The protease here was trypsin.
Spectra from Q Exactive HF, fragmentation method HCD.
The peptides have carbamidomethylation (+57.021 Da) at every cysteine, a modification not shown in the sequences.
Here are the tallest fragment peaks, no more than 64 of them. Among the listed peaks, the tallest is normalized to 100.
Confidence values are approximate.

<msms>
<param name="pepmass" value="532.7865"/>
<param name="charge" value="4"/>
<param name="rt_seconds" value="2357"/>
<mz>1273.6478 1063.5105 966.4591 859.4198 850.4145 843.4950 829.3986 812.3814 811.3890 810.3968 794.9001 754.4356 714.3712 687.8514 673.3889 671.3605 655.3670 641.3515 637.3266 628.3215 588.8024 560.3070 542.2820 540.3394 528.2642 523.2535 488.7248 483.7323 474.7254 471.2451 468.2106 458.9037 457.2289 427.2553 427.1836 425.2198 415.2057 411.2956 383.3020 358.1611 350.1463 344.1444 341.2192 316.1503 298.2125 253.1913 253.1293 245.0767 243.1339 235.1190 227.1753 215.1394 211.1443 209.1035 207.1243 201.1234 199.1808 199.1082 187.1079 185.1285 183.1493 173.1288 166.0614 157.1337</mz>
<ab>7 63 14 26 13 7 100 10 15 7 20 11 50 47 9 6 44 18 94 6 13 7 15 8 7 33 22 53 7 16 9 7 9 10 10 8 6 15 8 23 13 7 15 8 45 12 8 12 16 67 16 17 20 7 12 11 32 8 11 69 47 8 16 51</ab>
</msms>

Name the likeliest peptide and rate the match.
1. IAIIEDVTPIPHN[Deamidated]GCRPPK (very strong, 99%)

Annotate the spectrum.
157.1337 (a2); 173.1288 (internal-VT-CO); 183.1493 (internal-PI-CO); 185.1285 (b2); 199.1082 (internal-TP); 199.1808 (internal-II-CO); 201.1234 (internal-VT); 207.1243 (internal-PH-CO); 211.1443 (internal-PI); 215.1394 (internal-IE-CO); 227.1753 (internal-II); 235.1190 (internal-PH); 243.1339 (internal-IE); 245.0767 (internal-ED); 298.2125 (b3); 316.1503 (internal-DVT); 341.2192 (y3); 344.1444 (internal-EDV); 350.1463 (internal-PHN[Deamidated]); 358.1611 (internal-IED); 383.3020 (a4); 411.2956 (b4); 415.2057 (y7++); 425.2198 (y11+++); 427.2553 (internal-AIIE); 457.2289 (internal-IEDV); 458.9037 (y12+++); 471.2451 (internal-IIED); 483.7323 (y8++); 540.3394 (b5); 588.8024 (y10++); 637.3266 (y11++); 655.3670 (b6); 687.8514 (y12++); 714.3712 (y6); 754.4356 (b7); 794.9001 (y14++); 829.3986 (y7); 850.4145 (y15-H2O++); 859.4198 (y15++); 966.4591 (y8); 1063.5105 (y9); 1273.6478 (y11)

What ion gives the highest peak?
mz=829.3986; ion=y7; description=the last 7 residues (NGCRPPK), charge 1+

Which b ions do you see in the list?
b2, b3, b4, b5, b6 and b7.

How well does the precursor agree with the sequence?
By calculation the m/z is 532.7859, which means an error of +1.0 ppm.

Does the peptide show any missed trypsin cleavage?
The peptide contains none.